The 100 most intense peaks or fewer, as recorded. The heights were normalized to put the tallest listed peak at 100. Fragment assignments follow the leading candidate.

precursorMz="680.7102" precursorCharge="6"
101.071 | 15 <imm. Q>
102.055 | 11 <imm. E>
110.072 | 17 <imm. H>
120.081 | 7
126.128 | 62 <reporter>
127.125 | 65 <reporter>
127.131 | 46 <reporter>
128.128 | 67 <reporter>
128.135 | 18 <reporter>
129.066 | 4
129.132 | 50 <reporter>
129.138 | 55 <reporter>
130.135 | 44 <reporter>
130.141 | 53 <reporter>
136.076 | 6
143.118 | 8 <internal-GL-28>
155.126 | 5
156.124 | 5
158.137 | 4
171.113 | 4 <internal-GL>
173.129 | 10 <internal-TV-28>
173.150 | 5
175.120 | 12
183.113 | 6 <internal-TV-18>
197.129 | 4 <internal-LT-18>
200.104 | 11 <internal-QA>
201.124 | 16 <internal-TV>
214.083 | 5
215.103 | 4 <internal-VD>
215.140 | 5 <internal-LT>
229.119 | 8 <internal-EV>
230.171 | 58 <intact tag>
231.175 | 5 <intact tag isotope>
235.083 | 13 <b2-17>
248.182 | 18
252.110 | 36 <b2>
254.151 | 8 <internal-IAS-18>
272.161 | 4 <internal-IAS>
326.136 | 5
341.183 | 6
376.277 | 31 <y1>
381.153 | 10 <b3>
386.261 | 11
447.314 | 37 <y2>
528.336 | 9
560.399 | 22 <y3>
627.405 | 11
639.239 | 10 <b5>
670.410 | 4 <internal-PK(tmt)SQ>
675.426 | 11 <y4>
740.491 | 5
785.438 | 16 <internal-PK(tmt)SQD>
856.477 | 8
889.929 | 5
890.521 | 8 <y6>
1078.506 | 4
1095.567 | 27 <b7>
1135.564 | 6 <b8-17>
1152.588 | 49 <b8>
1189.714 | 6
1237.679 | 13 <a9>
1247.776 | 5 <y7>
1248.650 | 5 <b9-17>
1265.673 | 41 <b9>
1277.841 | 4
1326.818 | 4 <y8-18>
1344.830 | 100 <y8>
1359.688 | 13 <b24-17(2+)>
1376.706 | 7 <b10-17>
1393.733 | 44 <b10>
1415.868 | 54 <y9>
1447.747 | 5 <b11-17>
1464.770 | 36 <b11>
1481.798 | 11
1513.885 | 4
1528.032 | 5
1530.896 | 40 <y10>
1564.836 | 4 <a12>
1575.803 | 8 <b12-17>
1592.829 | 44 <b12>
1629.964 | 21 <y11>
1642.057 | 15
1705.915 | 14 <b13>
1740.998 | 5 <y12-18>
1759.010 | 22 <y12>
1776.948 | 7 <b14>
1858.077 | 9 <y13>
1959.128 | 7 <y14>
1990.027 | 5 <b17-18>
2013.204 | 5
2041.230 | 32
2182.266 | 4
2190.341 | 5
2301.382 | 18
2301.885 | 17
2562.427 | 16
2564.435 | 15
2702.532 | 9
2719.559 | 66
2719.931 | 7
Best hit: NHEEEVK(tmt)GLQAQIASSGLTVEVDAPK(tmt)SQDLAK(tmt)
Confidence: almost certain
Alternatives: none found
PTMs: a TMT 6/10/11-plex tag on K7, a TMT 6/10/11-plex tag on K26 and a TMT 6/10/11-plex tag on K32
Elemental formula: C168[13C]12H299N44[15N]3O59
Monoisotopic mass: 4078.2155 Da
Share of listed intensity explained: 79%
Bond coverage: 24 of 31
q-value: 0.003
From protein: Keratin, type I cytoskeletal 18 (KRT18, P05783)
Residues: 216-247
Taxon: Homo sapiens
Neutral mass: 4078.218 Da

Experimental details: Biological source: Homo sapiens. Experimental condition: strain: iPSC line with NKX2-1 GFP and SFTPC tdTomato reporters; material: iPSC-derived alveolar epithelial type 2 cells; genotype: doxycycline-inducible KRAS G12D in AAVS1; extract: whole proteome; tmt mix: doxycycline vs vehicle. Digested with trypsin. Acquisition was done on Q Exactive HF-X. These are deconvoluted peaks, so an ion of higher charge, the precursor included, can appear at its 1+ m/z.